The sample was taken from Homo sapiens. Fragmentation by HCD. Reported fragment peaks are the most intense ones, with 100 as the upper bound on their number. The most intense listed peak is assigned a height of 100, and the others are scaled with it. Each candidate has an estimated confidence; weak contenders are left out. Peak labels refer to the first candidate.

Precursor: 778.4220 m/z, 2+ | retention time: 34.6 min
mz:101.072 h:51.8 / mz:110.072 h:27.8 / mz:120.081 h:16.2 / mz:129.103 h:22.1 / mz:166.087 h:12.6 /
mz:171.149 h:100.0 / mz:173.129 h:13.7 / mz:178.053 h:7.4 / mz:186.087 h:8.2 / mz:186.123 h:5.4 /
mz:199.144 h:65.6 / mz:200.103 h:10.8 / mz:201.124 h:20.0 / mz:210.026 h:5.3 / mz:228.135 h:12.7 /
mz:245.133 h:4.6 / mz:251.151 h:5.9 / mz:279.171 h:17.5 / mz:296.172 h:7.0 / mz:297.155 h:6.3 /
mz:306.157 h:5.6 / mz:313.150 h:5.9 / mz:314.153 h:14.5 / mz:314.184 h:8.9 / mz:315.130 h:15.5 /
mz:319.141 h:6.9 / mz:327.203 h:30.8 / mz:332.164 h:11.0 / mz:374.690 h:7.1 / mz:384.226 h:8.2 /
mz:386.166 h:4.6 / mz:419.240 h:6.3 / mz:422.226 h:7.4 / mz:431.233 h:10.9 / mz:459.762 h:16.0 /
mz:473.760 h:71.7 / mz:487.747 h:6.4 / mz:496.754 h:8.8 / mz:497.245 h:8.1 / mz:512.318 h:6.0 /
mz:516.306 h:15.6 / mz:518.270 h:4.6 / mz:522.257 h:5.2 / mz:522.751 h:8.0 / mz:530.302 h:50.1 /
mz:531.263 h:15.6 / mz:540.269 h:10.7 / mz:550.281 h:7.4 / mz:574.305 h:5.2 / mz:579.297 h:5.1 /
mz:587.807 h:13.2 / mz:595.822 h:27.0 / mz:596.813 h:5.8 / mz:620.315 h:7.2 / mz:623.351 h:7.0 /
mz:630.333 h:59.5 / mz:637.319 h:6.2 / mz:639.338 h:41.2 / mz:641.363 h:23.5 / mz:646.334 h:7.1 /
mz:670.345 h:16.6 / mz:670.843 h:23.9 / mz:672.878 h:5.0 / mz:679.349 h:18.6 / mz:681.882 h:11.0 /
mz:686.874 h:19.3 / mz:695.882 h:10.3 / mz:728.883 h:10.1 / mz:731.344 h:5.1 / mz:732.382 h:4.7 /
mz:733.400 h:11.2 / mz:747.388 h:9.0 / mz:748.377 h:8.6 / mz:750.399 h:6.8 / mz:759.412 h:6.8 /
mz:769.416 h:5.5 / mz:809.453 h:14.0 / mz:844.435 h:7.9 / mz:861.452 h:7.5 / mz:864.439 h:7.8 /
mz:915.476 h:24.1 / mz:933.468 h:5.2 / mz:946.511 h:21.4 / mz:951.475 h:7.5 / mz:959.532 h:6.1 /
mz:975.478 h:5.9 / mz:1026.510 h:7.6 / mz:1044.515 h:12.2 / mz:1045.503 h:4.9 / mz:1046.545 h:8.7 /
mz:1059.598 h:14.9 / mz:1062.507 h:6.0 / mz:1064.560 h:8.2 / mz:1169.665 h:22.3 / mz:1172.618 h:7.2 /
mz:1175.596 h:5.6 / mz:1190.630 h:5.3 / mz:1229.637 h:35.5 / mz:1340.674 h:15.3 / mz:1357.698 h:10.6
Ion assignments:
- y1 +F, 166.087
- y2 +L, 279.171
- y4 +MS, 497.245
- y6 +HL, 747.388
- y8 +PA, 915.476
- y9 +E, 1044.515
- y10 +K, 1172.618
- y11 +G, 1229.637
- y12 +Q, 1357.698
- y12++, 679.349
- y13++ +V, 728.883
- b2 +VV, 199.144
- b3 +Q, 327.203
- b4 +G, 384.226
- b5 +K, 512.318
- b6 +E, 641.363
- b8 +PA, 809.453
- b9 +H, 946.511
- b9++, 473.760
- b10 +L, 1059.598
- b10++, 530.302
- b11 +M, 1190.630
- b11++, 595.822
- b12++ +S, 639.338
- b13++ +L, 695.882
- y9-H2O, 1026.510
- y12-NH3, 1340.674
- y12-H2O++, 670.345
- y12-NH3++, 670.843
- b6-H2O, 623.351
- b12-H2O++, 630.333
- b13-H2O++, 686.874
- a2, 171.149
- prec-H2O++, 769.416
- internal SL-CO, 173.129
- internal QG, 186.087
- internal GK, 186.123
- internal SL, 201.124
- internal VQ, 228.135
- internal LM, 245.133
- internal HL, 251.151
- internal PAH, 306.157
- internal LMS-H2O, 314.153
- internal QGK, 314.184
- internal LMS, 332.164
- internal PAHL, 419.240
- internal PAHLM, 550.281
- imm(Q), 101.072
- imm(H), 110.072
- imm(F), 120.081
Top candidate: VVQGKEPAHLMSLF, probability 0.99
Molecular formula: C71H114N18O19S | Source protein: Gelsolin (GSN, P06396) | Protein positions: 526-539 | Measured neutral mass: 1554.829 Da | Residues whose order the peaks leave open: P7-A8